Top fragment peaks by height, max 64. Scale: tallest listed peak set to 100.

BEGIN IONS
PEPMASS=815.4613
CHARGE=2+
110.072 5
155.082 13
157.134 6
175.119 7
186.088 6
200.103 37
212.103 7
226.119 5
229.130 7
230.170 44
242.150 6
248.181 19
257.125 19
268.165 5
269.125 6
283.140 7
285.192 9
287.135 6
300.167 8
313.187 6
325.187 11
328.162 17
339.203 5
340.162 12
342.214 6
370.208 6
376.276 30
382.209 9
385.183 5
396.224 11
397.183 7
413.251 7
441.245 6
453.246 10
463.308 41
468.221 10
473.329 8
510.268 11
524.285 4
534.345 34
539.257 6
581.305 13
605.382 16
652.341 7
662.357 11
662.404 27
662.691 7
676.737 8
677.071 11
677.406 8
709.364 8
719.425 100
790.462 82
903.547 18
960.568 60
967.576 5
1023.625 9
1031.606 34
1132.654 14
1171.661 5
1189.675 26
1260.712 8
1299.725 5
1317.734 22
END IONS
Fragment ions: y1 +K(+229.16) (376.276); y2 +S (463.308); y3 +A (534.345); y4 +A (605.382); y5 +G (662.404); y6 +G (719.425); y7 +A (790.462); y8 +L (903.547); y9 +G (960.568); y10 +A (1031.606); y11 +T (1132.654); y12 +G (1189.675); y13 +A (1260.712); y14 +G (1317.734); b3 +GAA (200.103); b4 +I (313.187); b5 +G (370.208); b6 +A (441.245); y12-H2O (1171.661); y14-H2O (1299.725); b8-H2O (581.305); b9-H2O (652.341); b10-H2O (709.364); a4 (285.192); a5 (342.214); a6 (413.251); GAG internal (186.088); AIG internal (242.150); AGGA internal (257.125); GAGT internal (287.135); cleaved tag (230.170)
Top hit: GAAIGAGTAGLAGGAASK(+229.16) (confidence 0.99)
Modifications: a TMT 6/10/11-plex tag on K18
Error: +1.9 ppm
Bond coverage: 15 of 17
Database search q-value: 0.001
Protein match: Elastin-binding protein EbpS (ebpS, Q99U09)
Order not shown by the fragments: G1-A3

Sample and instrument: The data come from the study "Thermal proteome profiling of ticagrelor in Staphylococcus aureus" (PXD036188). The sample was taken from Staphylococcus aureus. Recorded for this sample: tmt mix: ticagrelor doses and temperatures (2D thermal proteome profiling). Proteolysis: trypsin. Note that the instrument was Q Exactive.